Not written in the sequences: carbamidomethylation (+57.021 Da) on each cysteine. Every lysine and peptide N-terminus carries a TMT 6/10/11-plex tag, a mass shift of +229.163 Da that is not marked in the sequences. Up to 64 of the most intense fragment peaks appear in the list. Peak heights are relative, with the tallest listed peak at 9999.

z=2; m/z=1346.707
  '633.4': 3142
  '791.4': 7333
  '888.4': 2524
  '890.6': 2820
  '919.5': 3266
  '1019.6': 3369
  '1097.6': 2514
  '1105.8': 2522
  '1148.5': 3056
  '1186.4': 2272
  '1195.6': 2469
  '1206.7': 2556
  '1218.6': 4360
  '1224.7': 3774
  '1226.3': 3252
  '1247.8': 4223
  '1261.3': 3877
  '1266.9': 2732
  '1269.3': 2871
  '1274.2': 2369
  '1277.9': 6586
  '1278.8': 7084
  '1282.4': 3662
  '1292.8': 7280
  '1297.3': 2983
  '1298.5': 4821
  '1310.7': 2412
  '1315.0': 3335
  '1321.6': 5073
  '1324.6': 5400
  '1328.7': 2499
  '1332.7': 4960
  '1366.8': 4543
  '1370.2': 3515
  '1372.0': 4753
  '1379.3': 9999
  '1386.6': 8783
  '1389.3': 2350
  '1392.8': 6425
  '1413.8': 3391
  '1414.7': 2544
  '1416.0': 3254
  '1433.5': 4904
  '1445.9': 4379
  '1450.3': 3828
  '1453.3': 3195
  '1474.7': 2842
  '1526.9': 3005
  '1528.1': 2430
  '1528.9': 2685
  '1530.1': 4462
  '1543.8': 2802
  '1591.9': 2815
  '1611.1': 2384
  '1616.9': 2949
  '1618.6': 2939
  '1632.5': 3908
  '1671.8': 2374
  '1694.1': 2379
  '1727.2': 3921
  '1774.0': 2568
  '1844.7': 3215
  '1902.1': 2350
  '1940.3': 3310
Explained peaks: 919.5 -> y6, 1218.6 -> y8, 1332.7 -> y9, 1445.9 -> y10, 1902.1 -> y14, 791.4 -> b5, 1019.6 -> b7, 1148.5 -> b8, 1474.7 -> b11, 1774.0 -> b13
Candidates:
1. LFGEDEVEVLNWLAEVEDK (prob. 0.90)
Modifications: only the fixed ones | Formula: C117[13C]8H192N24[15N]2O39 | Calculated monoisotopic mass: 2691.4049 Da | Share of listed intensity explained: 16% | Cleavages seen: 7 of 18 | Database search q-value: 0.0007 | Measured neutral mass: 2691.399 Da | Residues whose order the peaks leave open: L1-D5, E6-V7, W12-L13, A14-K19

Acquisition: Source species: Homo sapiens. Proteins were digested with trypsin. Instrument = Orbitrap Fusion; fragmentation = CID. Low-resolution MS/MS; allow 0.5 m/z on fragment masses.